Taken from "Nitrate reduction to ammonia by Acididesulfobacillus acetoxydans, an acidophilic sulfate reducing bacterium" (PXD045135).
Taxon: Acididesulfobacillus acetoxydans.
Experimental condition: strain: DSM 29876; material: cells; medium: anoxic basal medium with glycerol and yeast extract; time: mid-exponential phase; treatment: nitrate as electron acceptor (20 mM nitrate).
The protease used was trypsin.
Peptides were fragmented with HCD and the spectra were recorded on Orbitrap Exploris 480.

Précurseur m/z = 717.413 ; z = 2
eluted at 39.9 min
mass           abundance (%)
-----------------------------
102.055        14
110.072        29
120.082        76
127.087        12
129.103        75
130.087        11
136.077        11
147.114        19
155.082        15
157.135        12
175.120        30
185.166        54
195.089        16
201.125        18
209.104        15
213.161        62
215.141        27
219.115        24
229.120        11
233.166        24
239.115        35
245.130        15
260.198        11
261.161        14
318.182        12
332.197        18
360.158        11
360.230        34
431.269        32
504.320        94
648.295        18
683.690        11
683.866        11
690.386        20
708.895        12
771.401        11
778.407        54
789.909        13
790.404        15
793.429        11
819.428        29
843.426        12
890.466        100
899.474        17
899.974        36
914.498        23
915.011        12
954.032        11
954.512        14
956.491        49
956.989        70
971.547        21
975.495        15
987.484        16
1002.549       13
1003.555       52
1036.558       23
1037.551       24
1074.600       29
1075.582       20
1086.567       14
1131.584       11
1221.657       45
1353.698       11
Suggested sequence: IVFAIAEADPFIK - 0.99
Modified residues: none | Chemical formula: C70H108N14O18 | Intensity explained: 51% | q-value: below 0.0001 | From protein: Glycogen synthase (glgA, A0A8S0X0U8)
Annotated peaks:
mz,ion
102.055,E immonium
120.082,F immonium
129.103,y1-H2O+
130.087,y1-NH3+
147.114,y1+
185.166,a2+
213.161,b2+
219.115,internal FA
233.166,internal FI-CO
245.130,internal PF
260.198,y2+
261.161,internal FI
318.182,internal VFA
332.197,internal FAI
360.158,internal DPF
360.230,b3+
431.269,b4+
504.320,y4+
690.386,y6+
708.895,precursor-NH3++
819.428,y7+
890.466,y8+
1003.555,y9+
1221.657,y11+